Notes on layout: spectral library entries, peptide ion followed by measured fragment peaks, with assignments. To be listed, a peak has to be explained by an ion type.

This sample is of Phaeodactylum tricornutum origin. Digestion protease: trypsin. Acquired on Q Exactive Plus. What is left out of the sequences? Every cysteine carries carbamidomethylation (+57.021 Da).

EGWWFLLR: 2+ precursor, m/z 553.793
84.04  7% "imm. E-H2O"
86.10  42% "imm. L/I"
102.05  6% "a1"
120.08  18% "imm. F"
159.09  100% "imm. W"
169.06  3% "b2-H2O"
175.12  27% "y1"
227.17  2% "internal LL"
261.16  3% "internal FL"
271.18  3% "y2-NH3"
288.20  12% "y2"
306.16  2% "internal WF-CO"
334.15  2% "internal WF"
355.14  2% "b3-H2O"
373.16  2% "internal WW"
401.29  16% "y3"
520.24  2% "internal WWF"
541.22  2% "b4-H2O"
548.35  40% "y4"
734.43  30% "y5"
920.50  2% "y6"
977.53  3% "y7"
Assignment confidence: confident, 99%